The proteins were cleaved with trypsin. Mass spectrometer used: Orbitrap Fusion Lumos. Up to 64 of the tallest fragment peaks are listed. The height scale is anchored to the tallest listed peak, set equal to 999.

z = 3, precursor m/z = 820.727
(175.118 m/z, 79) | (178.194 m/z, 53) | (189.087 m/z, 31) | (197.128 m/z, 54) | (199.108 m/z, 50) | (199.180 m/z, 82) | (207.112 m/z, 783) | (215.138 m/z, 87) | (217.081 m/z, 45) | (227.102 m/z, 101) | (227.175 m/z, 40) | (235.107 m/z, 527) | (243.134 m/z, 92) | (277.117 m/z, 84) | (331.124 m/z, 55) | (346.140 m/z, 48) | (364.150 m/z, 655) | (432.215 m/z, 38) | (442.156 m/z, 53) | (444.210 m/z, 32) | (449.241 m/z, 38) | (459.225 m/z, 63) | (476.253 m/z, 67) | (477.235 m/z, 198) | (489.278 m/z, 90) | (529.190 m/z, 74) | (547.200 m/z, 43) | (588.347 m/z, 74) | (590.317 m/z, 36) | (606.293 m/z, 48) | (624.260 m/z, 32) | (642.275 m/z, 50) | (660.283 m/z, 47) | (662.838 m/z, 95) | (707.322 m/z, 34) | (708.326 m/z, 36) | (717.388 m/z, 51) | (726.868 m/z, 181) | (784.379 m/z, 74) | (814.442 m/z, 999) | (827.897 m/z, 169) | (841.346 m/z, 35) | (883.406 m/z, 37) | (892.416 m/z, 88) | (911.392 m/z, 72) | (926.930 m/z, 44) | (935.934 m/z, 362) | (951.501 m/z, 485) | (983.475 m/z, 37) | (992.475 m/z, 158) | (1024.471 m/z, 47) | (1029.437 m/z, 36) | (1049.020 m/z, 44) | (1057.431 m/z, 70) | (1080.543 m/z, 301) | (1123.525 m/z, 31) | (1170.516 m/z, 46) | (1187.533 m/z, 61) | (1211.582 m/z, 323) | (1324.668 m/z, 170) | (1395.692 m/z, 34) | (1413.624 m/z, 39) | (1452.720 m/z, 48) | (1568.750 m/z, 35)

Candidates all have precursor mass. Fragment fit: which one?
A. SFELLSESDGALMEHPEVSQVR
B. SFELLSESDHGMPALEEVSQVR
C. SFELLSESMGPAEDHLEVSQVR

Candidate A, SFELLSESDGALMEHPEVSQVR.

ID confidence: high, 99%
Peaks accounted for:
175.118 → y1
189.087 → int. SE-CO
199.108 → int. PE-CO
199.180 → int. LL-CO
207.112 → a2
215.138 → int. EL-CO
217.081 → int. SE
227.102 → int. PE
227.175 → int. LL
235.107 → b2
243.134 → int. EL
277.117 → int. FE
331.124 → int. SDGA
346.140 → b3-H2O
364.150 → b3
444.210 → int. EVSQ
449.241 → a4
459.225 → b4-H2O
476.253 → y8++
477.235 → b4
489.278 → y4
588.347 → y5
590.317 → b5
606.293 → y10++
662.838 → y11++
717.388 → y6
726.868 → y13++
784.379 → y14++
814.442 → y7
827.897 → y15++
883.406 → y16-H2O++
892.416 → y16++
926.930 → y17-H2O++
935.934 → y17++
951.501 → y8
983.475 → y18-H2O++
992.475 → y18++
1049.020 → y19++
1080.543 → y9
1211.582 → y10
1324.668 → y11
1395.692 → y12
1452.720 → y13